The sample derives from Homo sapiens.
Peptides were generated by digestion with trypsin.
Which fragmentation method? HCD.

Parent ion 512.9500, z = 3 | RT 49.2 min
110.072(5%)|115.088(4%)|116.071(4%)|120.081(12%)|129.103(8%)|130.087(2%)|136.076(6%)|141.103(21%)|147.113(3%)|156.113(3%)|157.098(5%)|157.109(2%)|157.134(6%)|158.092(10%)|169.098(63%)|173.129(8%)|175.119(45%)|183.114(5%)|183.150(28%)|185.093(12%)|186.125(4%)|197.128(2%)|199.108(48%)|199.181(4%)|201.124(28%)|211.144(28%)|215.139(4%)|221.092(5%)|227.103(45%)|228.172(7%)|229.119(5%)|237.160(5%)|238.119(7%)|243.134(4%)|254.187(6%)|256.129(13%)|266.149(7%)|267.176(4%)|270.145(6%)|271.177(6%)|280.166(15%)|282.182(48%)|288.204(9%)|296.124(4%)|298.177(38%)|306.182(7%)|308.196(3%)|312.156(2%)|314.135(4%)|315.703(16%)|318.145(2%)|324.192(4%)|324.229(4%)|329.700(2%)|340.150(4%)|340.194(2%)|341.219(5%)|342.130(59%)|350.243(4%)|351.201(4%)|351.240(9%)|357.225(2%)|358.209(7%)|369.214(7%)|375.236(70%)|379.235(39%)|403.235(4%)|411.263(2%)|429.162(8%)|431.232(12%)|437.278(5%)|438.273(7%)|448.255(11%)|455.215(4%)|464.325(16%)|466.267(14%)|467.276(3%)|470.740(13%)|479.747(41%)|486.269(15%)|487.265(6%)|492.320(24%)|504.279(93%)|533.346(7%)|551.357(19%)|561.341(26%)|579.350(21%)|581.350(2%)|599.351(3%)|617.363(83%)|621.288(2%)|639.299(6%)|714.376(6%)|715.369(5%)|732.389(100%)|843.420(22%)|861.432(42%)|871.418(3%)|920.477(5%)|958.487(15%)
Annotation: a2+ at 141.103, int SP-CO at 157.098, y1-H2O+ at 157.109, y1-NH3+ at 158.092, b2+ at 169.098, int LS-CO at 173.129, y1+ at 175.119, int LS-H2O at 183.114, int LP-CO at 183.150, int SP at 185.093, int PE-CO at 199.108, int LS at 201.124, int LP at 211.144, int LE-CO at 215.139, int PE at 227.103, int DL at 229.119, int LE at 243.134, a3+ at 254.187, y2-NH3+ at 271.177, int PLS-H2O at 280.166, b3+ at 282.182, y2+ at 288.204, int SPE-H2O at 296.124, int PLS at 298.177, int SPE at 314.135, int LPL at 324.229, int PED at 342.130, a4+ at 351.240, y3-H2O+ at 357.225, y3-NH3+ at 358.209, y3+ at 375.236, b4+ at 379.235, int LPLS at 411.263, int SPED at 429.162, int PEDL at 455.215, a5+ at 464.325, y8-H2O++ at 470.740, y8++ at 479.747, y4-H2O+ at 486.269, b5+ at 492.320, y4+ at 504.279, a6+ at 551.357, b6-H2O+ at 561.341, b6+ at 579.350, y5-H2O+ at 599.351, y5+ at 617.363, int PLSPED at 639.299, y6-H2O+ at 714.376, y6-NH3+ at 715.369, y6+ at 732.389, y7-H2O+ at 843.420, y7+ at 861.432, b9+ at 920.477, y8+ at 958.487
Plausible peptides:
1. PALPLSPEDLESLR 0.99
Modified residues: none
Chemical formula: C68H113N17O23
Mass error: +5.6 ppm
Matched intensity: 83%
Bond coverage: 12 of 13
Taxon: Homo sapiens
Stretches of unproven order: P1-A2